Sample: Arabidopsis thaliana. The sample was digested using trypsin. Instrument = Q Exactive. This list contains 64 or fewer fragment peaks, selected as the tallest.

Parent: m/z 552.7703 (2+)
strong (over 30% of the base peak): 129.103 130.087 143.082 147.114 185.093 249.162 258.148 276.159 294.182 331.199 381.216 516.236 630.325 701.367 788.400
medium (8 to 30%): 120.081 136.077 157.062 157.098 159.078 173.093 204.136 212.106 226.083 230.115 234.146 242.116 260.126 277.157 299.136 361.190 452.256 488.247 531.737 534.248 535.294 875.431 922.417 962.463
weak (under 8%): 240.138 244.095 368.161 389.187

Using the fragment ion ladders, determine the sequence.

Precursor at m/z 552.7703 and 2+, hence neutral mass 1103.526 Da.

y series from the C-terminal end, starting value H2O + H+ (19.018):
y1 147.114: +128.096 = K
y2 234.146: +87.032 = S
y3 331.199: +97.053 = P
y 630.325: +299.126 = a stretch of undetermined residues
y 701.367: +71.042 = A
y 788.400: +87.033 = S
y 875.431: +87.031 = S
y 962.463: +87.032 = S
Intact peptide (MH+) less the final y ion: 142.07 = tentatively A + A

b ladder (N-terminus first), start = proton (1.007):
b2 143.082: +142.075 = tentatively A + A
b3 230.115: +87.033 = S

Partial sequence: [142.075 Da]SSSA[299.126 Da]PSK.

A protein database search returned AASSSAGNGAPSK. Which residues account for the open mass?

142.075: AA, 142.074 by calculation
299.126: GNGA, 299.123 by calculation
Its calculated mass is 1103.521 Da, and the precursor gives 1103.526.

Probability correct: 99%
Interpreted peaks:
  129.103 y1-H2O
  130.087 y1-NH3
  143.082 b2
  147.114 y1
  212.106 b3-H2O
  230.115 b3
  234.146 y2
  299.136 b4-H2O
  331.199 y3
  630.325 y7
  701.367 y8
  788.400 y9
  875.431 y10
  962.463 y11